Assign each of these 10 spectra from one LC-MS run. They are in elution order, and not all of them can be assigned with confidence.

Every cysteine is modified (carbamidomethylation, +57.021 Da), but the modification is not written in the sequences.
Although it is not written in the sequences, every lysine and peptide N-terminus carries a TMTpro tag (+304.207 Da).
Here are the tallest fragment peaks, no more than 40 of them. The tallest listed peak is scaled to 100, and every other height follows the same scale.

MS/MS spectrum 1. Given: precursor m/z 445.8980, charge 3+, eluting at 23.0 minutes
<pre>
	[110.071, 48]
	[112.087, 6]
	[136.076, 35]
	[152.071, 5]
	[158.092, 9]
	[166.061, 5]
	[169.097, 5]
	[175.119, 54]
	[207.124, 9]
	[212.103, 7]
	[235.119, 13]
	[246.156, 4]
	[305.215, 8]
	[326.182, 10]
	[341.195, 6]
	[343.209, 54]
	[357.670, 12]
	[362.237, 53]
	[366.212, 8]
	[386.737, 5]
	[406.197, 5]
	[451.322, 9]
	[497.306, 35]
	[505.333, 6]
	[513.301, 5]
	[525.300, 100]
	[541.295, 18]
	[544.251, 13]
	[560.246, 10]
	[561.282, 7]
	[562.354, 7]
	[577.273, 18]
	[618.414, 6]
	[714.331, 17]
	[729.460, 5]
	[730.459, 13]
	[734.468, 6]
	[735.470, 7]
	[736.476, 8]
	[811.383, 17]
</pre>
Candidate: no confident match
Measured neutral mass: 1334.672 Da

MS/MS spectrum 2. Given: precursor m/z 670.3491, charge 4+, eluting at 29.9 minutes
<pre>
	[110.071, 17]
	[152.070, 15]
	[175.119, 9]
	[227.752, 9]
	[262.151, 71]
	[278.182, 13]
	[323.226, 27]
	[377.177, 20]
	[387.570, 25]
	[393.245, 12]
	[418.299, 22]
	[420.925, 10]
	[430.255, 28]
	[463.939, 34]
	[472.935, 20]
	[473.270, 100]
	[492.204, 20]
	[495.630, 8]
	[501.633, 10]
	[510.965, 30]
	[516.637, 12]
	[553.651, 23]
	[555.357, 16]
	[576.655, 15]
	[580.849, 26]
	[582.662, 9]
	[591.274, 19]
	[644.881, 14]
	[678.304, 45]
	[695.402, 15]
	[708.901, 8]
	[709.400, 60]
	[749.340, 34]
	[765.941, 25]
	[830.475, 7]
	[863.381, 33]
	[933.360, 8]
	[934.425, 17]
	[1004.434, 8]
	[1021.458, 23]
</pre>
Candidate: no reliable match
Measured neutral mass: 2677.367 Da

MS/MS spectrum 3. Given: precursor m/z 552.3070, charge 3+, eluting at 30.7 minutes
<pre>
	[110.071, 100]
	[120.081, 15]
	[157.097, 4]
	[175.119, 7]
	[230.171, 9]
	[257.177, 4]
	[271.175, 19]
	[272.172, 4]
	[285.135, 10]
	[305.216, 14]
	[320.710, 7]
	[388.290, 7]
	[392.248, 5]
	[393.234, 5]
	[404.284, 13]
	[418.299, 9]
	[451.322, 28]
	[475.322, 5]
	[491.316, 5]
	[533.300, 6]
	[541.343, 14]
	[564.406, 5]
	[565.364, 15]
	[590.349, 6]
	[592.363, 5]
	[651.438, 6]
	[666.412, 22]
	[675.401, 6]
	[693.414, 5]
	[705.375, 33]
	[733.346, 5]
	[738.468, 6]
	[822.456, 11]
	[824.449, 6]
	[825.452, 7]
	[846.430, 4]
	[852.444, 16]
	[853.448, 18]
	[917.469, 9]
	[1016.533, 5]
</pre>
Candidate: no reliable match
Measured neutral mass: 1653.899 Da

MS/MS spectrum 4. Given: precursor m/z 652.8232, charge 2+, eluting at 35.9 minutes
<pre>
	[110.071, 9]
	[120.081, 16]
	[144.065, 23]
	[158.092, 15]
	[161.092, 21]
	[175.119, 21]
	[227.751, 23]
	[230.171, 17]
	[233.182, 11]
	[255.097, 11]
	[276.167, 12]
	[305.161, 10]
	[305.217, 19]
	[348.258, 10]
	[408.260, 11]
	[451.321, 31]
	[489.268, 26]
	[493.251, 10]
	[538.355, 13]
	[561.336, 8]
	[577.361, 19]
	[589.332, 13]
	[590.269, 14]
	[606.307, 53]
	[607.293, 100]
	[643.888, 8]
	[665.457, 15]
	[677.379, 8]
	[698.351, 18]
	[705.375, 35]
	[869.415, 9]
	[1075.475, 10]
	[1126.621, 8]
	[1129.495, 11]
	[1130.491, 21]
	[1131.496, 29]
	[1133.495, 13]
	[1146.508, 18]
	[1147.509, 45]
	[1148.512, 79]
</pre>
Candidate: MFDNGNFR
ID confidence: 75%
Could also be: something else (25%)
Measured neutral mass: 1303.632 Da
Labelled peaks:
  175.119 y1
  493.251 y4
  607.293 y5
  698.351 b3
  869.415 b5
  158.092 y1-NH3
  305.161 y2-NH3
  590.269 y5-NH3
  408.260 a1
  120.081 imm. F
  305.217 tag ion

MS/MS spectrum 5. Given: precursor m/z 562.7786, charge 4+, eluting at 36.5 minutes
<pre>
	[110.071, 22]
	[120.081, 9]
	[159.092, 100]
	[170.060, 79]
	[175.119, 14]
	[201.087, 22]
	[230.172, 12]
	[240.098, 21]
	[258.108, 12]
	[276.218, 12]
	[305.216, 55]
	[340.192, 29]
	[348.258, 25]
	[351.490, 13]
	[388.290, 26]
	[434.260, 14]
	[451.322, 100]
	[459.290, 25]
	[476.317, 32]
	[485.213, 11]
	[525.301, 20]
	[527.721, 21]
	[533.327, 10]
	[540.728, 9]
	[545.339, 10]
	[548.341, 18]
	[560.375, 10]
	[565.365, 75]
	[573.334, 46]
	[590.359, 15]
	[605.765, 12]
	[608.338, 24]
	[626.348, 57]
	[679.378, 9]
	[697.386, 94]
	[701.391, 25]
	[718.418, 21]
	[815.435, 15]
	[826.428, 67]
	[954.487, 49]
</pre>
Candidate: no confident match
Measured neutral mass: 2247.085 Da

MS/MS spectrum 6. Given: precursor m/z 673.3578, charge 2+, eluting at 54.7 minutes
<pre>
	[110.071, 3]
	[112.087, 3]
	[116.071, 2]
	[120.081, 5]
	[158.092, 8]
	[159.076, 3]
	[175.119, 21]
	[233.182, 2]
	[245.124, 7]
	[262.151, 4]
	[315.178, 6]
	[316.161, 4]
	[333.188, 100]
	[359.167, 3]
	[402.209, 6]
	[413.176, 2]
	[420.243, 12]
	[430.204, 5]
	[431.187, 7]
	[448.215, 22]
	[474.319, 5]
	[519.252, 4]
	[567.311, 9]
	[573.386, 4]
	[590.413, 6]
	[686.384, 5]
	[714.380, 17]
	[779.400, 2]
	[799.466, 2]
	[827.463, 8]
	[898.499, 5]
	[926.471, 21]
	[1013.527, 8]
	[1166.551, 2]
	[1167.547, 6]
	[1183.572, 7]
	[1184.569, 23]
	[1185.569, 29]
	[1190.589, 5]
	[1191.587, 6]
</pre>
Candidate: no peptide assigned
Measured neutral mass: 1344.701 Da

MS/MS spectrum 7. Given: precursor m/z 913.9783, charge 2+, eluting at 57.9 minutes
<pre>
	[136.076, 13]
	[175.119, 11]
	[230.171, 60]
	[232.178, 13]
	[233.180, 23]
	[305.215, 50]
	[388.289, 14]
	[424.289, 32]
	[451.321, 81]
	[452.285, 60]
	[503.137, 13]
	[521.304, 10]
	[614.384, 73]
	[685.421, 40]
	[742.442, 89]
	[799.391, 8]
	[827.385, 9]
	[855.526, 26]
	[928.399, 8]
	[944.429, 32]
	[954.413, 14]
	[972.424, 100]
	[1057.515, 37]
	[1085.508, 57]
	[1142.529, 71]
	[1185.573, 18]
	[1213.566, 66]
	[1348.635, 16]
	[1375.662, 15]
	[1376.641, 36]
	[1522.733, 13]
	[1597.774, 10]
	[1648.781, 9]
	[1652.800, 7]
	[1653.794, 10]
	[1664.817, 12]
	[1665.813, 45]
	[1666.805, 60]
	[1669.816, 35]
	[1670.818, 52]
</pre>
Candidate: no peptide assigned
Measured neutral mass: 1825.942 Da

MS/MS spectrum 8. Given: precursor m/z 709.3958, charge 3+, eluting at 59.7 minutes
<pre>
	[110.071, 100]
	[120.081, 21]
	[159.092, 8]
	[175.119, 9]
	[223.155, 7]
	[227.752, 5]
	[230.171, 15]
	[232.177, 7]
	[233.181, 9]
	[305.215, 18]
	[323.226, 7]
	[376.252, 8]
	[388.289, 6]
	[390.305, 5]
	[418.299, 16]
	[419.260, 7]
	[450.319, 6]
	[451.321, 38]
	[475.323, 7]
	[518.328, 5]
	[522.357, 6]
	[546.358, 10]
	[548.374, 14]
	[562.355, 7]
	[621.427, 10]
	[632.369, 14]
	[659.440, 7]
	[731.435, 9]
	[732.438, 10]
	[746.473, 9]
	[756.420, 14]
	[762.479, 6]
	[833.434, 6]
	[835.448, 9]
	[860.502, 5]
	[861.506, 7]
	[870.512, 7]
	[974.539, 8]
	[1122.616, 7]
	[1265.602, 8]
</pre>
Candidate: unidentified
Measured neutral mass: 2125.166 Da

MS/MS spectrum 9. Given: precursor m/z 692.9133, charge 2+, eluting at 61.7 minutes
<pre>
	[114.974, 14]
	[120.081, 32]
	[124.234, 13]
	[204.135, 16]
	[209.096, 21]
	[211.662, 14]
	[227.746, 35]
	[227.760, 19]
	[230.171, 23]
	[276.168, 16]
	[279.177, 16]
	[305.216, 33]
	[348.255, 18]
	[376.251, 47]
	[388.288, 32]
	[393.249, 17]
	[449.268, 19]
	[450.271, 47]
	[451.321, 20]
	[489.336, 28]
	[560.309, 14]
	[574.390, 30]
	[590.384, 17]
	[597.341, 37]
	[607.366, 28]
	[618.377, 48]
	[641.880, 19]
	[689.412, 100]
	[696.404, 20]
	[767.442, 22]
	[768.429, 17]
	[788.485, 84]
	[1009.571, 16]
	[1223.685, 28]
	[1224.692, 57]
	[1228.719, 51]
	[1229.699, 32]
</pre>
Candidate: not identified
Measured neutral mass: 1383.812 Da

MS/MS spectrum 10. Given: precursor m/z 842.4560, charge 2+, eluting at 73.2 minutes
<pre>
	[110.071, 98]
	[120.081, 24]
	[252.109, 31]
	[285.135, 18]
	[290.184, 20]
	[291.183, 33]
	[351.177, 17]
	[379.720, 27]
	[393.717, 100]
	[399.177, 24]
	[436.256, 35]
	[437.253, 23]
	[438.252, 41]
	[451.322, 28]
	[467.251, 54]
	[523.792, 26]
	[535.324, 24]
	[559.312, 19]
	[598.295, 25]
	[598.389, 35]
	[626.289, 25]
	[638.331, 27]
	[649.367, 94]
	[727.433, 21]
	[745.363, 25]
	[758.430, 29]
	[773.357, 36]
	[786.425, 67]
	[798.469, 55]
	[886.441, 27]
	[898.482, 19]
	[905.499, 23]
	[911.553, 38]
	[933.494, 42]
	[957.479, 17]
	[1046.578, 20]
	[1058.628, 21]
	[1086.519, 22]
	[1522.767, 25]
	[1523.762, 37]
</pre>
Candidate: not identified
Measured neutral mass: 1682.897 Da

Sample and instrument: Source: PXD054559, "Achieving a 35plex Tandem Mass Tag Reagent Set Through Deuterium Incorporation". Sampled organism(s): Homo sapiens. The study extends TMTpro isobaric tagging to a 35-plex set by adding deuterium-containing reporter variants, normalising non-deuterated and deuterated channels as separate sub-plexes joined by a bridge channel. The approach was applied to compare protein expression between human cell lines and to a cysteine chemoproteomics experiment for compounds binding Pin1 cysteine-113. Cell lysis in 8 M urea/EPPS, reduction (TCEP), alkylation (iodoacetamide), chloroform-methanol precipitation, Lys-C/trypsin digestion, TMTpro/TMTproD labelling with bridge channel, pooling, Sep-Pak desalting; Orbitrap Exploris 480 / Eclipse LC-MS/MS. Experimental condition: material: cells. For digestion, trypsin was used. Fragmentation used: HCD.